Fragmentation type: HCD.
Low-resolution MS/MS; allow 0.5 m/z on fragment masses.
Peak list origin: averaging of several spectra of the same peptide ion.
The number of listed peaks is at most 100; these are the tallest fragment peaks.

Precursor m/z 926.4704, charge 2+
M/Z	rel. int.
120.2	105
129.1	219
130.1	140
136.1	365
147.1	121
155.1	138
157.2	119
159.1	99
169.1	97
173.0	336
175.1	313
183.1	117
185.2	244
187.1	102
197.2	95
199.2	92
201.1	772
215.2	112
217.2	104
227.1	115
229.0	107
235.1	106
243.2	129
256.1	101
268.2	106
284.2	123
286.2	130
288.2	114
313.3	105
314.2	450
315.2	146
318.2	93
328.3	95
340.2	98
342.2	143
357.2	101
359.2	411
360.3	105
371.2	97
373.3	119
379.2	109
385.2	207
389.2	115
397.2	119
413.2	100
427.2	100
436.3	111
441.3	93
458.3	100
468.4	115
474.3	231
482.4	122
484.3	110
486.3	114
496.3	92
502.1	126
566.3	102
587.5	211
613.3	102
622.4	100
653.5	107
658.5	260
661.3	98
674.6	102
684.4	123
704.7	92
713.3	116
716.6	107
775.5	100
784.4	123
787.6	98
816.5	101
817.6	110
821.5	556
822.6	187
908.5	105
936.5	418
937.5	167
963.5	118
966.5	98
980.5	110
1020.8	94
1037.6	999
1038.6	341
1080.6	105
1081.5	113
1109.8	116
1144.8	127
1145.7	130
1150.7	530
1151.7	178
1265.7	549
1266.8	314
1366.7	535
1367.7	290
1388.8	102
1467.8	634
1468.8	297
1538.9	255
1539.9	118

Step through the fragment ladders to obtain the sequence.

Precursor: m/z 926.4704; charge: 2+; neutral mass: 1850.926 Da.

y series, C-terminal residue first, counted from water plus a proton (19.018):
y1 175.1: +156.1 = R
y2 288.2: +113.1 = L/I
y3 359.2: +71.0 = A
y4 474.3: +115.1 = D
y6 658.5: +184.2 = possibly A + L/I, or P + S
y7 821.5: +163.0 = Y
y8 936.5: +115.0 = D
y9 1037.6: +101.1 = T
y10 1150.7: +113.1 = L/I
y11 1265.7: +115.0 = D
y12 1366.7: +101.0 = T
y13 1467.8: +101.1 = T
y14 1538.9: +71.1 = A
Intact peptide (MH+) less the final y ion: 313.0 = a stretch of undetermined residues

b series | from N-terminus | start H+ (1.007):
b2 201.1: +200.1 = possibly A + E, or C + P, or L/I + S, or T + V
b3 314.2: +113.1 = L/I
b4 385.2: +71.0 = A
b5 486.3: +101.1 = T

That gives <gap 200.1>LATTDLTDY<gap 184.2>DALR; these steps do not settle the rest. L = Leu or Ile.

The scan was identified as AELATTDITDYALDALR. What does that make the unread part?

The gap of 200.1 is AE, calculated 200.080.
The gap of 184.2 is AL, calculated 184.121.
Peptide mass: 1850.926 Da (calculated).

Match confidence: confident, 99%
Explained peaks:
m/z 136.1: Y immonium
m/z 157.2: y1-18
m/z 173.0: a2
m/z 175.1: y1
m/z 183.1: b2-18
m/z 201.1: b2
m/z 286.2: a3
m/z 288.2: y2
m/z 314.2: b3
m/z 342.2: y3-17
m/z 357.2: a4
m/z 359.2: y3
m/z 360.3: y3 M+1
m/z 385.2: b4
m/z 458.3: a5
m/z 468.4: b5-18
m/z 474.3: y4
m/z 486.3: b5
m/z 587.5: y5 or b6
m/z 658.5: y6
m/z 684.4: b7-18
m/z 821.5: y7
m/z 822.6: y7 M+1
m/z 936.5: y8
m/z 937.5: y8 M+1
m/z 1037.6: y9
m/z 1038.6: y9 M+1
m/z 1150.7: y10
m/z 1151.7: y10 M+1
m/z 1265.7: y11
m/z 1266.8: y11 M+1
m/z 1366.7: y12
m/z 1367.7: y12 M+1
m/z 1467.8: y13
m/z 1468.8: y13 M+1
m/z 1538.9: y14
m/z 1539.9: y14 M+1